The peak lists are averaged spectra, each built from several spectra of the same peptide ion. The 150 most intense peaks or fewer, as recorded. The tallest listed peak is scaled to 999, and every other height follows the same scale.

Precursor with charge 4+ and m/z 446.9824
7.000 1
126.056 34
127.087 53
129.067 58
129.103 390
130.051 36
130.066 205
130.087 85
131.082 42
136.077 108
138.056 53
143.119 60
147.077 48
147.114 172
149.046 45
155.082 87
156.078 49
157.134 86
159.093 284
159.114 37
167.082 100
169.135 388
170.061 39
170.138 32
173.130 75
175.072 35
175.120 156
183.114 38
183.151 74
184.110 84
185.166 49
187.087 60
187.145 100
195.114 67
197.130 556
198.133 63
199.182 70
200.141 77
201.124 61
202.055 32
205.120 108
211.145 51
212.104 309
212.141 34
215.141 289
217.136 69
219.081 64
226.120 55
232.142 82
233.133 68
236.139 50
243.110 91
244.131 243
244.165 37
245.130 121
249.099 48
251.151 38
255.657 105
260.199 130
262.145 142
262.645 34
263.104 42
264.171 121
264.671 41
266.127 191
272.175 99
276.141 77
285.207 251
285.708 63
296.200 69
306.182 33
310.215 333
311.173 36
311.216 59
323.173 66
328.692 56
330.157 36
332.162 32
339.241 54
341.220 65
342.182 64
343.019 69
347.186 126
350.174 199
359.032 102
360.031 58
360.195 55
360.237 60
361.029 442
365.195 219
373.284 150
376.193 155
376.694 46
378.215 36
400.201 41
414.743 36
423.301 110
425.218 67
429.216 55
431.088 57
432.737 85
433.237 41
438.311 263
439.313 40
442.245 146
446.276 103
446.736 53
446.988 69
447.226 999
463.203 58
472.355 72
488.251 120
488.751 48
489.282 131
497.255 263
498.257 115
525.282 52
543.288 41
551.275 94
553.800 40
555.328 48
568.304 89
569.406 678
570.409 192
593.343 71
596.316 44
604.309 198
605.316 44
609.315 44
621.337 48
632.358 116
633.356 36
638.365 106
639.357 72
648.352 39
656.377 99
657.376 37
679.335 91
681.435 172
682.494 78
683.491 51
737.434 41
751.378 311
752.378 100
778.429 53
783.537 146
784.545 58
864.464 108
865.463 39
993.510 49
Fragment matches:
175.120 y1
232.142 y2
360.237 y3
489.282 y4
604.309 y5
751.378 y6
376.193 y6 2+
864.464 y7
432.737 y7 2+
993.510 y8
497.255 y8 2+
553.800 y9 2+
266.127 b2
365.195 b3
551.275 b4
276.141 b4 2+
679.335 b5
236.139 y4-H2O 2+
488.251 y8-H2O 2+
609.315 y10-NH3 2+
249.099 b2-NH3
347.186 b3-H2O
446.988 parent 4+
159.093 W immonium
376.694 y6 2+ M+1
433.237 y7 2+ M+1
488.751 y8-H2O 2+ M+1
605.316 y5 M+1
752.378 y6 M+1
865.463 y7 M+1
ID: HQVWQIEIFDEKGR
Assignment confidence: very strong, 99%
Alternative assignments: none found
Modified residues: none
Theoretical neutral mass: 1783.9006 Da
Source protein: 1,4-dihydroxy-2-naphthoyl-CoA hydrolase (menI, P77781)
Position in protein: 111-124
Order taken from the database: H1-Q2

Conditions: Origin (species): Escherichia coli. Spectra were acquired by HCD fragmentation.